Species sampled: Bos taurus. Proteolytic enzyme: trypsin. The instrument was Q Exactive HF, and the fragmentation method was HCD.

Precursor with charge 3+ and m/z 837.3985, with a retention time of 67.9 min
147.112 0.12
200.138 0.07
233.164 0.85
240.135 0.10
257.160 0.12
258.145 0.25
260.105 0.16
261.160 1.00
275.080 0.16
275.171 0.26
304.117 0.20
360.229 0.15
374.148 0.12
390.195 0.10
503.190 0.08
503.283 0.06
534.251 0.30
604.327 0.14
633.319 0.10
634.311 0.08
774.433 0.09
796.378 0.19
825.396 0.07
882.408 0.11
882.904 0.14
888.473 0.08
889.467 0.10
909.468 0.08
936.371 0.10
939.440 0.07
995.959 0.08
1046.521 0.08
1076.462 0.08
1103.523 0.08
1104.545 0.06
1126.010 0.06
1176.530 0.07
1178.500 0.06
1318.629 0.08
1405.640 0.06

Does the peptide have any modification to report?
Yes. On the peptide: carbamidomethylation on C4 and carbamidomethylation on C9.

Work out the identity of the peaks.
y1 +K: 147.112
y2 +Q: 275.171
y3 +D: 390.195
y5 +SG: 534.251
y6 +V: 633.319
y7 +Y: 796.378
y8 +I: 909.468
y9 +H: 1046.521
y12 +TNG: 1318.629
y16++: 882.408
y18++ +NI: 995.959
b2 +LF: 261.160
b3 +V: 360.229
b5 +C(+57.02)N: 634.311
b16++: 939.440
y2-H2O: 257.160
y2-NH3: 258.145
a2: 233.164
int(VC(+57.02)): 260.105
int(C(+57.02)N): 275.080
int(VC(+57.02)N): 374.148
int(C(+57.02)NID): 503.190
y16++ iso1: 882.904

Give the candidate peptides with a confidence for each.
LFVC(+57.02)NIDGC(+57.02)LTNGHIYVSGDQK
Match probability: 0.99
Not ruled out: nothing close
Apparently also in the isolation window: KDPMDDSFLEGEEENGLTLNEK, charge 3, m/z 837.38; its peaks: y4 503.283, y5 604.327, y7 774.433, y8 888.473, b8 936.371, b10 1178.500